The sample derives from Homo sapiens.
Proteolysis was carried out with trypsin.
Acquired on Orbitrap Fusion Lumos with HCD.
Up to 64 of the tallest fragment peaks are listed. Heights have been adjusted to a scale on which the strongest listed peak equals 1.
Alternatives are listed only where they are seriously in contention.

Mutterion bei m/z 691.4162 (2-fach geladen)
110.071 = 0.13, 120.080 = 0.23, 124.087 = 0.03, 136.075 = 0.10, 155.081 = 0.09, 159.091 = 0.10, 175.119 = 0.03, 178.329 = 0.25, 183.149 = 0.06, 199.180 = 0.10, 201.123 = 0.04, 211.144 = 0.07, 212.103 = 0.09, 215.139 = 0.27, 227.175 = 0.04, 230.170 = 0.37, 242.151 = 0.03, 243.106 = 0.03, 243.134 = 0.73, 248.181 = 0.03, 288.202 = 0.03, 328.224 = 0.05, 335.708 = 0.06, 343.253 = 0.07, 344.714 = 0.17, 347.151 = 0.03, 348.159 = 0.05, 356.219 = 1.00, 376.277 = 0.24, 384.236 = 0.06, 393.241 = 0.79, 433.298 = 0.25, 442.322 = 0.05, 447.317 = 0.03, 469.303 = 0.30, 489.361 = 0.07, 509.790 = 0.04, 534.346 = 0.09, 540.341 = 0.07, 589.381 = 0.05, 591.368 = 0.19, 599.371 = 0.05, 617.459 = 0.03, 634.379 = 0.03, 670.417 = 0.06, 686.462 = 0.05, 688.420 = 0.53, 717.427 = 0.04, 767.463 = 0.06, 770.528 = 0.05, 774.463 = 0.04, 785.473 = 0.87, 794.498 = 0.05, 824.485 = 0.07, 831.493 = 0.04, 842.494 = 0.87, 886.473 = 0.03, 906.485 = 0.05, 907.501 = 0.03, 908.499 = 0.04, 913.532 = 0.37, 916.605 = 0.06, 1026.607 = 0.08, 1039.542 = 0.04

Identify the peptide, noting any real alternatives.
ILELESHLAK[+229.1629] (0.95)

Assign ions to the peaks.
356.219 = b3; 230.170 = cleaved tag; 913.532 = y6; 469.303 = b4; 376.277 = y1; 110.071 = imm. H; 199.180 = a2; 1026.607 = y7; 767.463 = y5-NH3; 384.236 = y5-NH3²⁺; 328.224 = a3; 227.175 = b2; 447.317 = y2

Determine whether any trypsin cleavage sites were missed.
No missed sites.

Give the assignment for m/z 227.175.
The annotation at m/z 227.175 is b2, which stands for the first 2 residues (IL), charge 1+.

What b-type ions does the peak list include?
b2, b3 and b4.